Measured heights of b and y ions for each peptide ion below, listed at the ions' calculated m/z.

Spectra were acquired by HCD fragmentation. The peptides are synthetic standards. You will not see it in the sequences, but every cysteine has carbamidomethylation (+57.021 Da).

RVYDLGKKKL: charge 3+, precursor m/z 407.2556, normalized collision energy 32
- 534.2671:100 b(4)
- 573.4083:20 y(5)
- 419.2401:16 b(3)
- 343.7498:15 y(6)++
- 256.1768:13 b(2)
- 832.4676:12 b(7)
- 260.1969:10 y(2)
- 388.2918:8 y(3)
- 287.2078:7 y(5)++
- 704.3726:7 b(6)
- 132.1019:6 y(1)
- 480.7849:4 b(8)++
- 516.3868:4 y(4)
- 544.8324:4 b(9)++
- 647.3511:4 b(5)
- 960.5625:3 b(8)

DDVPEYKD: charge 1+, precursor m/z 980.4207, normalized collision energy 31
- 651.2985:100 y(5)
- 425.2031:37 y(3)
- 750.3668:29 y(6)
- 262.1397:19 y(2)
- 330.1296:15 b(3)
- 556.2249:8 b(5)
- 231.0612:6 b(2)
- 554.2457:6 y(4)
- 427.1823:5 b(4)
- 719.2883:5 b(6)

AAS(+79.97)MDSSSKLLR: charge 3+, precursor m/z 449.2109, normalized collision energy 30
- 453.2562:100 y(8)++
- 395.7427:79 y(7)++
- 790.4781:72 y(7)
- 905.5051:71 y(8)
- 143.0815:64 b(2)
- 175.1190:50 y(1)
- 401.2871:48 y(3)
- 518.7764:46 y(9)++
- 616.4141:43 y(5)
- 703.4461:41 y(6)
- 529.3820:21 y(4)
- 288.2030:19 y(2)

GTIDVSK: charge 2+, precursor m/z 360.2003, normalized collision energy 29
- 561.3243:100 y(5)
- 448.2402:94 y(4)
- 234.1448:73 y(2)
- 147.1128:69 y(1)
- 333.2133:44 y(3)
- 159.0764:31 b(2)
- 573.2878:21 b(6)
- 281.1658:8 y(5)++
- 331.6896:2 y(6)++

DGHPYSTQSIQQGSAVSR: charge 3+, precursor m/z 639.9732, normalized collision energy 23
- 576.3100:100 y(6)
- 832.4272:85 y(8)
- 704.3686:75 y(7)
- 973.4010:40 b(9)
- 487.2041:35 b(9)++
- 416.7172:30 y(8)++
- 1086.4851:25 b(10)
- 519.2885:20 y(5)
- 671.8047:20 b(12)++
- 262.1510:15 y(2)
- 607.7755:15 b(11)++
- 886.3690:15 b(8)
- 352.6879:10 y(7)++
- 361.2194:10 y(3)
- 432.2565:10 y(4)
- 443.6881:10 b(8)++
- 473.2592:10 y(9)++
- 543.7462:10 b(10)++
- 700.3155:10 b(13)++
- 310.1146:5 b(3)
- 758.3104:5 b(7)
- 1214.5437:5 b(11)

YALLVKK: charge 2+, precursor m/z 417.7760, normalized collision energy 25
- 600.4443:100 y(5)
- 235.1077:69 b(2)
- 671.4814:48 y(6)
- 487.3603:37 y(4)
- 147.1128:22 y(1)
- 374.2762:19 y(3)
- 348.1918:16 b(3)
- 300.7258:12 y(5)++
- 275.2078:10 y(2)
- 336.2444:8 y(6)++
- 461.2758:6 b(4)
- 560.3442:6 b(5)

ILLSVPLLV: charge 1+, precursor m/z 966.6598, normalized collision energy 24
- 441.3072:100 y(4)
- 526.3599:18 b(5)
- 849.5808:6 b(8)
- 540.3755:4 y(5)
- 736.4968:4 b(7)
- 340.2595:3 b(3)
- 427.2915:3 b(4)
- 627.4076:3 y(6)
- 227.1754:2 b(2)
- 231.1703:2 y(2)
- 623.4127:2 b(6)
- 740.4916:2 y(7)

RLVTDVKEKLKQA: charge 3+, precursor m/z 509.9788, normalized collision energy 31
- 585.3355:100 b(5)
- 472.3004:80 y(8)++
- 684.4039:23 b(6)
- 716.4301:21 y(6)
- 655.9114:17 b(11)++
- 422.7662:12 y(7)++
- 591.8639:11 b(10)++
- 218.1135:7 y(2)
- 471.2744:7 b(8)++
- 587.3875:6 y(5)
- 535.3218:5 b(9)++
- 346.2085:4 y(3)
- 844.5251:4 y(7)
- 459.2926:3 y(4)
- 812.4988:3 b(7)

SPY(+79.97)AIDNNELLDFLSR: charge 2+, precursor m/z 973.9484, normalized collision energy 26
- 1335.6539:100 y(11)
- 499.1588:77 b(4)
- 612.2429:67 b(5)
- 637.3304:51 y(5)
- 750.4145:39 y(6)
- 1220.6270:39 y(10)
- 727.2698:36 b(6)
- 522.3035:35 y(4)
- 863.4985:33 y(7)
- 930.4324:30 y(15)++
- 1448.7380:30 y(12)
- 262.1510:27 y(2)
- 1106.5841:26 y(9)
- 1519.7751:25 y(13)
- 375.2350:24 y(3)
- 428.1217:22 b(3)
- 992.5411:21 y(8)
- 1425.5934:14 b(12)
- 1084.3983:13 b(9)
- 841.3128:11 b(7)
- 175.1190:10 y(1)
- 1310.5664:10 b(11)
- 1197.4824:8 b(10)
- 955.3557:7 b(8)
- 185.0921:6 b(2)
- 1762.8048:6 y(14)
- 1685.7458:4 b(14)
- 881.9060:2 y(14)++